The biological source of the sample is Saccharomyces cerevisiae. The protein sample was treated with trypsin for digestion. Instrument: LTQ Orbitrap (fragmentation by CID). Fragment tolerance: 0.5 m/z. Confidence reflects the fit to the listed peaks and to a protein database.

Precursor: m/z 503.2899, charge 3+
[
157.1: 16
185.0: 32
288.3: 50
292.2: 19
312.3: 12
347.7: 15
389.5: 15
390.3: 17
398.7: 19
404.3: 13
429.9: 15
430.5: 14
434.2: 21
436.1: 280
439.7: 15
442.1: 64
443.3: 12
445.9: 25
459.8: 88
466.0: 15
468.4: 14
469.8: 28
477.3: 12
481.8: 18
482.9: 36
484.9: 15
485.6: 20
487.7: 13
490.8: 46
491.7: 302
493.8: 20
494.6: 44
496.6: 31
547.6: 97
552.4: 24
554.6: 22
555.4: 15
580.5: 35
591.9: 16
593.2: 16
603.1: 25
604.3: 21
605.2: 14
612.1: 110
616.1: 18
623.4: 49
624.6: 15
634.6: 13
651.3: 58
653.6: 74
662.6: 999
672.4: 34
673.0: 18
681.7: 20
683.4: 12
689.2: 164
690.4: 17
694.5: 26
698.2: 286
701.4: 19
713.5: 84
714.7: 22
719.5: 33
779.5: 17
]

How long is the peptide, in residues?
14 residues.

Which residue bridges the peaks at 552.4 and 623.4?
The spacing comes out at 71.0. That corresponds to alanine (A), residue mass 71.0.

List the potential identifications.
IATEASKLAAYNKK
Match confidence: secure, 99%

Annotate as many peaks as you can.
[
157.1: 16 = unknown
185.0: 32 = b2
288.3: 50 = unknown
292.2: 19 = unknown
312.3: 12 = unknown
347.7: 15 = unknown
389.5: 15 = unknown
390.3: 17 = unknown
398.7: 19 = unknown
404.3: 13 = unknown
429.9: 15 = unknown
430.5: 14 = unknown
434.2: 21 = unknown
436.1: 280 = y12-H2O+++
439.7: 15 = unknown
442.1: 64 = unknown
443.3: 12 = unknown
445.9: 25 = unknown
459.8: 88 = unknown
466.0: 15 = unknown
468.4: 14 = unknown
469.8: 28 = unknown
477.3: 12 = unknown
481.8: 18 = unknown
482.9: 36 = unknown
484.9: 15 = unknown
485.6: 20 = unknown
487.7: 13 = unknown
490.8: 46 = unknown
491.7: 302 = unknown
493.8: 20 = unknown
494.6: 44 = unknown
496.6: 31 = unknown
547.6: 97 = y10++
552.4: 24 = y4
554.6: 22 = unknown
555.4: 15 = unknown
580.5: 35 = unknown
591.9: 16 = unknown
593.2: 16 = unknown
603.1: 25 = unknown
604.3: 21 = unknown
605.2: 14 = unknown
612.1: 110 = y11++
616.1: 18 = unknown
623.4: 49 = y5
624.6: 15 = y5 iso1
634.6: 13 = unknown
651.3: 58 = unknown
653.6: 74 = unknown
662.6: 999 = y12++
672.4: 34 = unknown
673.0: 18 = unknown
681.7: 20 = b13++
683.4: 12 = unknown
689.2: 164 = y13-H2O++
690.4: 17 = unknown
694.5: 26 = y6
698.2: 286 = y13++
701.4: 19 = unknown
713.5: 84 = unknown
714.7: 22 = unknown
719.5: 33 = unknown
779.5: 17 = unknown
]

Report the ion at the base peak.
The m/z 662.6 peak is y12++, meaning the last 12 residues (TEASKLAAYNKK), charge 2+.